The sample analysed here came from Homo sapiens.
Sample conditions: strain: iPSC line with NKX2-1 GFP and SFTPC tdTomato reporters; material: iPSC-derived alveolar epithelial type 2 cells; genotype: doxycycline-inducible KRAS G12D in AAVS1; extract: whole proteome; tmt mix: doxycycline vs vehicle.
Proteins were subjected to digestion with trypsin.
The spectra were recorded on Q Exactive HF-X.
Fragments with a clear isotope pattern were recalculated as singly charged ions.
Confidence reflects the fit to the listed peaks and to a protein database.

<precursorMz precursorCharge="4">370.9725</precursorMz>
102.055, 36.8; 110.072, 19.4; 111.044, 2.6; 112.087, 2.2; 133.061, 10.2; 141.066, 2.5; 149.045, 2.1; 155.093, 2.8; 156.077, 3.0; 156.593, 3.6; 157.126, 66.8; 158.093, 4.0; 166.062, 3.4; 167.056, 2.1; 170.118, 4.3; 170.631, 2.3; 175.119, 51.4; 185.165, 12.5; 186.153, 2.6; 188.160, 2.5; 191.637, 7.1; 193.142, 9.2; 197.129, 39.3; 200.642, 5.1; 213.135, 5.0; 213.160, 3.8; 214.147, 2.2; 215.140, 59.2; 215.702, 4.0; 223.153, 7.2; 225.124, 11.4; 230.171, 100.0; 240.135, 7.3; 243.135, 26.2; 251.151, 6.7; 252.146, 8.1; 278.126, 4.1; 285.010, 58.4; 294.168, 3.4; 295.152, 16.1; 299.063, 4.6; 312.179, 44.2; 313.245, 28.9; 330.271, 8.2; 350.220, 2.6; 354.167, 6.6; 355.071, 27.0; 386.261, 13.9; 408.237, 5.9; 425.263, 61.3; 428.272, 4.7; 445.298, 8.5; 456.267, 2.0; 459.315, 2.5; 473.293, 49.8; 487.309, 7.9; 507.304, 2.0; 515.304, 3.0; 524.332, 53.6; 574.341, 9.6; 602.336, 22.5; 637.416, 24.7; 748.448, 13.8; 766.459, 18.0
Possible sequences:
1. DK[TMT6plex]EIELVIHR, 0.99
Elemental formula: C63[13C]4H114N17[15N]O19
Calculated monoisotopic mass: 1479.8612 Da
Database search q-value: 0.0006
Protein match: Centrosomal protein of 131 kDa (CEP131, Q9UPN4)
Protein positions: 897-906
Order not fixed by the main ion series: D1-K2
Identified fragments: 102.055 is imm. E, 110.072 is imm. H, 112.087 is imm. R-17, 156.593 is y2^2, 158.093 is y1-17, 175.119 is y1, 213.135 is y3^2, 230.171 is whole tag, 294.168 is y2-18, 295.152 is y2-17, 312.179 is y2, 350.220 is int. VIH, 408.237 is y3-17, 425.263 is y3, 445.298 is a2, 456.267 is b2-17, 473.293 is b2, 507.304 is y4-17, 524.332 is y4, 574.341 is a3, 602.336 is b3, 637.416 is y5, 748.448 is y6-18, 766.459 is y6